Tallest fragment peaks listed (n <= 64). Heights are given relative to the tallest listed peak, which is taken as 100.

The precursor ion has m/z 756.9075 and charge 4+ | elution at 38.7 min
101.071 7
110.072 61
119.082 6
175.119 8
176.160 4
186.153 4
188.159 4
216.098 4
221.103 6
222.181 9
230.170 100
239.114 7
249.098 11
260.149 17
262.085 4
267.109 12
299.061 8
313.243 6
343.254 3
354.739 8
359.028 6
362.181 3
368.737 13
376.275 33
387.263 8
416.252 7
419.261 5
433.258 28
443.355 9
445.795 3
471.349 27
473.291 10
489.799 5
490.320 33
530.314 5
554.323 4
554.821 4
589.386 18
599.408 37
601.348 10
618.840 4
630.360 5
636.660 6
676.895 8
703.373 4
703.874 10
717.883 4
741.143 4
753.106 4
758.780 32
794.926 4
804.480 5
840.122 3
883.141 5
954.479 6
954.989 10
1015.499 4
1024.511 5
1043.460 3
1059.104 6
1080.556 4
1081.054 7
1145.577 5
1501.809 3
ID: K[+229.1629]IQHELEEAEERADIAESQVNK[+229.1629] (prob. 0.35); else K[+229.1629]LQHELEEAEERADIAESQVNK[+229.1629] (prob. 0.35); else [+229.1629]-KIQHELEEAEERADIAESQVNK[+229.1629] (prob. 0.25)
Observed mass: 3023.601 Da
Fragment matches under the best match: immonium Q = 101.071 | immonium H = 110.072 | int. SQ = 216.098 | whole tag = 230.170 | int. HE-CO = 239.114 | int. HE-H2O = 249.098 | int. HE = 267.109 | b4++ = 368.737 | y1 = 376.275 | b5++ = 433.258 | a2 = 443.355 | b2 = 471.349 | y2-NH3 = 473.291 | b6++ = 489.799 | y2 = 490.320 | b7++ = 554.323 | b7++ iso1 = 554.821 | y3 = 589.386 | b3 = 599.408 | b8++ = 618.840 | b14+++ = 636.660 | y12++ = 794.926 | y5 = 804.480 | b14++ = 954.479 | b14++ iso1 = 954.989 | y16-NH3++ = 1015.499 | y17++ = 1080.556 | y17++ iso1 = 1081.054 | b18-H2O++ = 1145.577

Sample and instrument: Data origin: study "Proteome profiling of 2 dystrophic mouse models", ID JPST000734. This one is from Mus musculus. Recorded for this sample: strain: C57BL/6 background; material: tibialis anterior muscle; health: mixed: healthy and Duchenne muscular dystrophy models; multiplexed genotypes: wild type, mdx, mdx52 (3 mice each); fraction: IEF fraction 57. Protein cleavage by trypsin. Acquisition details: instrument Q Exactive, fragmentation HCD.